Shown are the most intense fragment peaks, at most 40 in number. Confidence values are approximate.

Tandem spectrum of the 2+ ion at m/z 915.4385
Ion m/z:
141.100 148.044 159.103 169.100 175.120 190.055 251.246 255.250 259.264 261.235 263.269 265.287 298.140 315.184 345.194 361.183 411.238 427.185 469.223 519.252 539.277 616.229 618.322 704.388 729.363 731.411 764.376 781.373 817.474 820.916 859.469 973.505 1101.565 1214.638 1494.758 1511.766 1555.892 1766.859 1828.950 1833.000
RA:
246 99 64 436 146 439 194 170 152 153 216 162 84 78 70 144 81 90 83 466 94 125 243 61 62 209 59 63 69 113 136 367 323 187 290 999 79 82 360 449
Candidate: (ac)-M(ox)EPAELQNQLVSAEGR
Match confidence: 0.99
Close rivals: none
Mods: acetylation on the N-terminus and oxidation on M1
Chemical formula: C75H124N22O29S
Precursor error: -0.0 ppm
Intensity explained: 55%
Precursor neutral mass: 1828.862 Da
Residues whose order the peaks leave open: P3-E5, S12-A13, E14-G15
Matched peaks:
ion	m/z
y1+	175.120
b1+	190.055
int. EPA	298.140
y3+	361.183
int. EPAE	427.185
y5+	519.252
b5+	616.229
y6+	618.322
y7+	731.411
y15++	820.916
y8+	859.469
y9+	973.505
y10+	1101.565
y11+	1214.638
y14-NH3+	1494.758
y14+	1511.766

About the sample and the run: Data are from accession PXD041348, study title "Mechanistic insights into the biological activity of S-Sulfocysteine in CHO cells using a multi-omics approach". Species: Cricetulus griseus. Recorded for this sample: run type: fraction series; strain: CHO-K1 GS; material: cells; extract: tryptic peptides, high pH reversed-phase fraction; fraction: fraction 1. Digested with trypsin. Measurements were performed with timsTOF Pro as the instrument.